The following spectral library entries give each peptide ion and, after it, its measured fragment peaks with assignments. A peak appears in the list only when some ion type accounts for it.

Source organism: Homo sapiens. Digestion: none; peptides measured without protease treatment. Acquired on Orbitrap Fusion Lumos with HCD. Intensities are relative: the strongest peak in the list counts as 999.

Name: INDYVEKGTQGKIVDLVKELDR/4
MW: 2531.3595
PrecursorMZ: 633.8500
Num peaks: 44
136.076 137 imm(Y)
175.119 154 y1
200.139 64 a2
211.107 100 b2-NH3
228.134 218 b2
330.687 76 y5(2+)
343.160 238 b3
378.166 54 int(DYV)
380.221 27 y6(2+)
393.140 108 int(NDY)
403.229 50 y3
436.762 135 y7(2+)
492.207 45 int(NDYV)
532.272 163 y4
557.653 53 y15(3+)
577.065 51 y20(4+)
577.312 25 y20(4+) 13C
600.350 169 y10(2+)
605.577 142 y21(4+)
605.827 98 y21(4+) 13C
606.077 160 y21(4+) 13C2
629.588 112 p-NH3(4+)
629.840 252 p-NH3(4+) 13C
630.091 325 p-NH3(4+) 13C2
643.369 143 y17(3+)
660.367 253 y5
676.389 283 y18(3+)
692.910 73 y12(2+)
693.413 74 y12(2+) 13C
730.741 269 y19(3+)
759.436 122 y6
769.084 623 y20(3+)
769.419 999 y20(3+) 13C
807.098 751 y21(3+)
830.931 74 b15(2+)
835.974 218 y15(2+)
872.521 66 y7
900.022 132 y16(2+)
964.540 132 y17(2+)
987.546 142 y8
1014.076 24 y18(2+)
1014.579 48 y18(2+) 13C
1086.614 183 y9
1199.697 74 y10
Conf.: 99%